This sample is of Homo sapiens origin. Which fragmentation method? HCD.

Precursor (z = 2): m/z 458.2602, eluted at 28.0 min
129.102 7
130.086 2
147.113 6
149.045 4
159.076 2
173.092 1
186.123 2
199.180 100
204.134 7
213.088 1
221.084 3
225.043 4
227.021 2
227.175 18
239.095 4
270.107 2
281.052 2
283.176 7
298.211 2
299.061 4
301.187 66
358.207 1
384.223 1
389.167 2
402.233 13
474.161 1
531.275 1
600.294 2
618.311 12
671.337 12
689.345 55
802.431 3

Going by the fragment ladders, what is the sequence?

Precursor m/z 458.2602 at 2+ works out to 914.506 Da neutral mass.

y series (read from the C-terminus; start 19.018, water plus a proton):
y1 147.113: +128.095 = K
y2 204.134: +57.021 = G
y3 301.187: +97.053 = P
y4 402.233: +101.046 = T
y5 531.275: +129.042 = E
y6 618.311: +87.036 = S
y7 689.345: +71.034 = A
y8 802.431: +113.086 = L/I
MH+ exceeds the last y ion by 113.08, corresponding to L/I

b series from the N-terminal end, starting value H+ (1.007):
b2 227.175: +226.168 = a mass that would fit L/I + L/I
b3 298.211: +71.036 = A

Assigned peptide LIASETPGK, theoretical mass 914.507 Da. The steps do not tell L from I, so the letters chosen there are not shown by the ladders.

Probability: 0.99
Labelled peaks:
  147.113 y(1)
  204.134 y(2)
  301.187 y(3)
  402.233 y(4)
  531.275 y(5)
  618.311 y(6)
  689.345 y(7)
  802.431 y(8)
  227.175 b(2)
  298.211 b(3)
  129.102 y(1)-H2O
  130.086 y(1)-NH3
  186.123 y(2)-H2O
  283.176 y(3)-H2O
  384.223 y(4)-H2O
  600.294 y(6)-H2O
  671.337 y(7)-H2O
  199.180 a(2)
  159.076 internal AS
  389.167 internal ASET